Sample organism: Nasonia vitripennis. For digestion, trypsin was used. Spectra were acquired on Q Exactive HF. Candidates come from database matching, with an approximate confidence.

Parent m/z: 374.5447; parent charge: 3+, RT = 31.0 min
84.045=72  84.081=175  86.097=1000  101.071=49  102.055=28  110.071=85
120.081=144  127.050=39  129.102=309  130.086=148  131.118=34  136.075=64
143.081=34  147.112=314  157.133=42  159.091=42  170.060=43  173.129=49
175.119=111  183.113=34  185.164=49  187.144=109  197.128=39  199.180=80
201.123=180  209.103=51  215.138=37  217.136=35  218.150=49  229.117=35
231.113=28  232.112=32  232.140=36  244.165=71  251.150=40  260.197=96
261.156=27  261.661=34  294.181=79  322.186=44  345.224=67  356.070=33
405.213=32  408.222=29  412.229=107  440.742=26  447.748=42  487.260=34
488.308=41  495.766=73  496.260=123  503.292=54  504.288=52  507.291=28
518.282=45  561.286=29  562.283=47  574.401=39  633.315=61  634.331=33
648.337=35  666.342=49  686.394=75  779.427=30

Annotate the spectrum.
86.10 -> imm L/I, 147.11 -> y1, 129.10 -> y1-H2O, 84.08 -> imm K-NH3, 130.09 -> y1-NH3, 120.08 -> imm F, 496.26 -> y8-NH3 2+, 294.18 -> y2, 495.77 -> y8-H2O 2+, 84.05 -> imm E-H2O, 101.07 -> imm Q, 666.34 -> y5, 648.34 -> y5-H2O, 405.21 -> y3-H2O, 779.43 -> y6, 102.06 -> imm E, 440.74 -> y7 2+

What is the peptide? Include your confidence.
1. IQTLDKEFK: 99%